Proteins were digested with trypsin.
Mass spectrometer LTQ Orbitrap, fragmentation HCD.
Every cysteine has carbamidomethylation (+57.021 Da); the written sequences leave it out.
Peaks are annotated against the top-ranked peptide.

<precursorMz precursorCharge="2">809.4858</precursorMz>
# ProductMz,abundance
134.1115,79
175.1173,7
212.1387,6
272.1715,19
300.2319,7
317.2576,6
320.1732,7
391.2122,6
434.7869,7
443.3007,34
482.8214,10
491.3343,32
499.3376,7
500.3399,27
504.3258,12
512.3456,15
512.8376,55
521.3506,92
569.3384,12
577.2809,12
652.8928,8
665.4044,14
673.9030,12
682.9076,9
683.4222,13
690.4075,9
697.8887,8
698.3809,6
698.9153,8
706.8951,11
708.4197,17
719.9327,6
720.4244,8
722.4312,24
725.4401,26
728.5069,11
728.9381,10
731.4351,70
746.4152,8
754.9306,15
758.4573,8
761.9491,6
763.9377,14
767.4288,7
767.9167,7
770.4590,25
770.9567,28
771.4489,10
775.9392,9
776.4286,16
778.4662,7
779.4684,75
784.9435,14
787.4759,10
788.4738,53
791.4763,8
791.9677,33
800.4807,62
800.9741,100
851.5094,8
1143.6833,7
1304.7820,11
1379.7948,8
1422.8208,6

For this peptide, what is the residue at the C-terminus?
Arginine, i.e. R.

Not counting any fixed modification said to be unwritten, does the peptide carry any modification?
Yes, it bears a deuterated dimethyl label on the N-terminus and a deuterated dimethyl label on K7.

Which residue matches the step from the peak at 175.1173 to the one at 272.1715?
The gap equals 97.0542 and corresponds to proline (P), which has a residue mass of 97.0528.

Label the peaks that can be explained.
m/z 134.1115: a1
m/z 175.1173: y1
m/z 272.1715: y2
m/z 317.2576: int. K[+32.0564]R
m/z 320.1732: b3
m/z 391.2122: b4
m/z 512.3456: y8-H2O^2+
m/z 512.8376: y8-NH3^2+
m/z 521.3506: y8^2+
m/z 577.2809: b6
m/z 673.9030: b12^2+
m/z 708.4197: y6-NH3
m/z 719.9327: y13-H2O^2+
m/z 720.4244: y13-NH3^2+
m/z 722.4312: b13^2+
m/z 725.4401: y6
m/z 728.9381: y13^2+
m/z 800.4807: p-H2O^2+
m/z 800.9741: p-NH3^2+

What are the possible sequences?
[+32.0564]-ESAAADK[+32.0564]RPTVRPR, probability 90%

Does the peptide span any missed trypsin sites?
Zero.

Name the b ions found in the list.
b3, b4, b6, b12 and b13.

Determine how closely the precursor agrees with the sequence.
Expected m/z 809.4854; deviation +0.5 ppm.